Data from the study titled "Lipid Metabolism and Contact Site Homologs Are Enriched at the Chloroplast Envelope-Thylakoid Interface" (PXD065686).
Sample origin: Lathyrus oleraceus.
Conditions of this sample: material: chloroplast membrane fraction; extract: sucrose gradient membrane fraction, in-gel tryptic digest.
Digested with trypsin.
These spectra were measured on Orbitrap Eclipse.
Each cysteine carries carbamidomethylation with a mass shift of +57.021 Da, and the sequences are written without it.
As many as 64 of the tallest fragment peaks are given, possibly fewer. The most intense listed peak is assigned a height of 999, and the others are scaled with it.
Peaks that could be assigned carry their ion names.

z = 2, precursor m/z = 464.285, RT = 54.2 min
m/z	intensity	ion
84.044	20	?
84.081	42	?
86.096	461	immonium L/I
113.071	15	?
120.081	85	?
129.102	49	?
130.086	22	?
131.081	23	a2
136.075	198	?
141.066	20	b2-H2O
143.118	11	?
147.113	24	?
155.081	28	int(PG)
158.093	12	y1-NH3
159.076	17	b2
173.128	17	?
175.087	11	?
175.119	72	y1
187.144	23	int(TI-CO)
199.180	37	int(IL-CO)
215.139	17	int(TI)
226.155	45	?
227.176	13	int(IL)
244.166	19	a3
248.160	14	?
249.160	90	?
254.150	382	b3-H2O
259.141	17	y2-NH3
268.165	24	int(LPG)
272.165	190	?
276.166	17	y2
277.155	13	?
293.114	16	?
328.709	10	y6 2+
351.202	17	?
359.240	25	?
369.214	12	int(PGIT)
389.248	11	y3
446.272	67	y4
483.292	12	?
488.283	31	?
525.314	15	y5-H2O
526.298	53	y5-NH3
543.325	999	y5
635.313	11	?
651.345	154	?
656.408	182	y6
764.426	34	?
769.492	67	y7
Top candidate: GTILPGITR (secure)
Modifications: none | Molecular formula: C41H74N12O12 | Calculated monoisotopic mass: 926.5549 Da | Bonds covered: 7 of 8 | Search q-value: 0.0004 | Order not shown by the fragments: G1-T2